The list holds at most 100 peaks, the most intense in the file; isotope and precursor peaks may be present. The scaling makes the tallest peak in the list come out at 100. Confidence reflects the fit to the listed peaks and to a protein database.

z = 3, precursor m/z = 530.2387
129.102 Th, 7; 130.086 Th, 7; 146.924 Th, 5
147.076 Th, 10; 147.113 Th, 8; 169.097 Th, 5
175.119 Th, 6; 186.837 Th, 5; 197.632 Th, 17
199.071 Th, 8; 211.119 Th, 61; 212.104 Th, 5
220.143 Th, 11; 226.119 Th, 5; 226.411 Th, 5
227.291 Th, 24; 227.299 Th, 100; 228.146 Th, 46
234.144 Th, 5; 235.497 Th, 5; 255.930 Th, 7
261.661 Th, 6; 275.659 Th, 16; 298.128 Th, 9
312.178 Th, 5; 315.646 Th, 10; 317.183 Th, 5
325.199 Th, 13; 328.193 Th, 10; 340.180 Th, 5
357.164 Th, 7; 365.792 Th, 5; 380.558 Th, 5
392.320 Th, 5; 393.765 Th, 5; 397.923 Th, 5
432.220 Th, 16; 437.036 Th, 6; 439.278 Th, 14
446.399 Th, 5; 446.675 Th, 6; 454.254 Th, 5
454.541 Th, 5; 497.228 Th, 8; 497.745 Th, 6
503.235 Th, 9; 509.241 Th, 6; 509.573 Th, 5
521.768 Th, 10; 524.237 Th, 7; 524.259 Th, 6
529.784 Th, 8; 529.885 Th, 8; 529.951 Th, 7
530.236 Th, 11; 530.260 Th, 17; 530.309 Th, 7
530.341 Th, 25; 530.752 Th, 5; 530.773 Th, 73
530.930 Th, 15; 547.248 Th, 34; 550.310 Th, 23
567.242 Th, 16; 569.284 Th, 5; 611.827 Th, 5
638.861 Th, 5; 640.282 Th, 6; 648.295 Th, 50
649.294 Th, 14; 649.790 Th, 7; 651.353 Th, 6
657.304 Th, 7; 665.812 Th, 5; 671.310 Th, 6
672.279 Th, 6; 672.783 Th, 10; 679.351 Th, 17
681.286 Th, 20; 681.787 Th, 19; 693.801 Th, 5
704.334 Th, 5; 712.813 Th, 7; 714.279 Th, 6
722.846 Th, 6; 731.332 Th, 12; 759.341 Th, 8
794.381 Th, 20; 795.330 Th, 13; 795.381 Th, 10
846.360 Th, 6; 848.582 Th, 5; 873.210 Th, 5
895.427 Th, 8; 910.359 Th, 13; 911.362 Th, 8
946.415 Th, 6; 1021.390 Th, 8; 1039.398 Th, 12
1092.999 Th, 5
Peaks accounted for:
y1	147.076
y3	432.220
y4	547.248
y5	648.295
y6	795.330
y7	910.359
y8	1039.398
y11²⁺	681.286
y12²⁺	759.341
b2	228.146
b3	325.199
b5	550.310
b5²⁺	275.659
b6	679.351
b6²⁺	340.180
b7	794.381
b11²⁺	657.304
y5-H2O²⁺	315.646
y6-CH4SO	731.332
y7-CH4SO	846.360
y7-H2O²⁺	446.675
y8-H2O	1021.390
y11-H2O²⁺	672.279
b2-NH3	211.119
b12-H2O²⁺	712.813
precursor-H2O³⁺	524.237
precursor³⁺	530.236
internal PQ	226.119
internal PPQED	567.242
internal PPQEDM[Oxidation]	714.279
y5 iso1	649.294
y11-H2O²⁺ iso1	672.783
y11²⁺ iso1	681.787
b7 iso1	795.381
y7 iso1	911.362
Possible sequences:
1. ARPPQEDM[Oxidation]TDREQ: 99%
Mods: oxidation on M8 | Formula: C62H101N21O26S | Calculated mass: 1587.6947 Da | Share of listed intensity explained: 46% | Cleavages seen: 11 of 12 | Measured neutral mass: 1587.694 Da | Peptide ends: one end was not made by the enzyme

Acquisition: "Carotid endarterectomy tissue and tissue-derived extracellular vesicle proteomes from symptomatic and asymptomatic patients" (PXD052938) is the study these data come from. Source species: Homo sapiens. Tissue was pulverised and extracted in RIPA buffer. EVs were isolated by collagenase digestion, size exclusion chromatography and density gradient ultracentrifugation. Digestion used the PreOmics iST kit (Lys-C/trypsin). Label-free LC-MS/MS was run on an Orbitrap Exploris 480. enzyme=trypsin. Recorded with HCD fragmentation (instrument: Orbitrap Exploris 480).